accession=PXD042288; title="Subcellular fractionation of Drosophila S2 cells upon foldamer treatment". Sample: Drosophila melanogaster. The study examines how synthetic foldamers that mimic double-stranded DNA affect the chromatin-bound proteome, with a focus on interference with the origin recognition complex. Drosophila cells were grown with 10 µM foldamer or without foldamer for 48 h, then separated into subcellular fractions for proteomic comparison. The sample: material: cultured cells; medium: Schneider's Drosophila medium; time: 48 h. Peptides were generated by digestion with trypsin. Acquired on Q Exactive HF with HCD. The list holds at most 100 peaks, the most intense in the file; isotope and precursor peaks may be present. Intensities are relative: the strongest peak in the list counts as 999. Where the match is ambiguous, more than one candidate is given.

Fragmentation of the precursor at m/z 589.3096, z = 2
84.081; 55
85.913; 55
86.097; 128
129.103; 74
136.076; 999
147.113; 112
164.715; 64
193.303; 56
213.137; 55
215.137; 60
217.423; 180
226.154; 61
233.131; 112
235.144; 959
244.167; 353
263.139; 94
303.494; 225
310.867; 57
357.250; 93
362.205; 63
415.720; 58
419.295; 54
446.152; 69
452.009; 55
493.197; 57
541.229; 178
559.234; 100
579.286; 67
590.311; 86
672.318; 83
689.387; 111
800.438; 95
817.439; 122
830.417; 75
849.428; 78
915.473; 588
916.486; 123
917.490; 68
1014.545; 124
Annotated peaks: y1 at 147.113; y2 at 244.167; y3 at 357.250; y7 at 800.438; y8 at 915.473; y9 at 1014.545; b2 at 263.139; b4 at 493.197; y1-18 at 129.103; y2-18 at 226.154; a2 at 235.144; int TL at 215.137; int DDNT at 446.152; imm. K-17 at 84.081; imm. L/I at 86.097; imm. Y at 136.076
Best match: YVDDNTLLPK [0.99]
PTMs: none
Chemical formula: C53H84N12O18
Mass error: +1.7 ppm
Bond coverage: 7 of 9
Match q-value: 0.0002
Source protein: RH46018p (Ar2, Q8SXE8)
Location: 120-129
Order not fixed by the main ion series: N5-L7